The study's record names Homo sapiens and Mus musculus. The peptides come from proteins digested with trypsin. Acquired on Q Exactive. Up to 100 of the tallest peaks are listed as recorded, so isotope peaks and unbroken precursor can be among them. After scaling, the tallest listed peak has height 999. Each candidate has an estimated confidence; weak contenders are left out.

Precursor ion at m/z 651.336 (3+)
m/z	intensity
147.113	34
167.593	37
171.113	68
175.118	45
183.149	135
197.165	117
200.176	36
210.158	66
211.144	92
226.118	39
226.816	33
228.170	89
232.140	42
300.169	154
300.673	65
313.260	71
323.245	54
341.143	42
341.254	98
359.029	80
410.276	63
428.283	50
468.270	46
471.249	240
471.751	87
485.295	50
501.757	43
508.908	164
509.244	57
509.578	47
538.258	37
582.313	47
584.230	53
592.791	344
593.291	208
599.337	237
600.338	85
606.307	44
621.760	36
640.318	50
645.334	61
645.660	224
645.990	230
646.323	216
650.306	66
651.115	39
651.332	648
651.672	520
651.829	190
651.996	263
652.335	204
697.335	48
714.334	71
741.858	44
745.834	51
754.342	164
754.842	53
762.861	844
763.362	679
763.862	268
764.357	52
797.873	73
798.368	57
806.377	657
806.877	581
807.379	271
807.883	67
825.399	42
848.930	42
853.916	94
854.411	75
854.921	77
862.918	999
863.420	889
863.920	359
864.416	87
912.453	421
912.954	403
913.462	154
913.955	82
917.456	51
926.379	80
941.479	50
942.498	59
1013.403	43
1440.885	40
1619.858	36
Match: KVLSPQDQDVQDNPRGR
Probability correct: 0.99
Alternative assignments: none
Chemical formula: C80H134N28O29
Calculated mass: 1950.9872 Da
Explained intensity: 82%
Bonds covered: 11 of 16
Protein's organism: Homo sapiens
Assigned peaks: y1 175.118, a2 200.176, b2-H2O 210.158, b2-NH3 211.144, int(PQ) 226.118, b2 228.170, y2 232.140, y5++ 300.169, y5++ M+1 300.673, a3 313.260, b3-H2O 323.245, int(PQD) 341.143, b3 341.254, b4-H2O 410.276, b4 428.283, y4-NH3 468.270, y8++ 471.249, y8++ M+1 471.751, y4 485.295, y5-NH3 582.313, int(PQDQD) 584.230, y10++ 592.791, y10++ M+1 593.291, y5 599.337, y5 M+1 600.338, precursor-H2O+++ 645.334, precursor-NH3+++ 645.660, precursor-NH3+++ M+1 645.990, precursor-NH3+++ M+2 646.323, precursor+++ 651.332, precursor+++ M+1 651.672, y6-NH3 697.335, y12++ 714.334, y13-NH3++ 754.342, y13-NH3++ M+1 754.842, y13++ 762.861, y13++ M+1 763.362, y13++ M+2 763.862, y13++ M+3 764.357, y14++ 806.377, y14++ M+1 806.877, y14++ M+2 807.379, y14++ M+3 807.883, y7-NH3 825.399, y15-H2O++ 853.916, y15-H2O++ M+1 854.411, y15++ 862.918, y15++ M+1 863.420, y15++ M+2 863.920, y15++ M+3 864.416, y16++ 912.453, y16++ M+1 912.954, y16++ M+2 913.462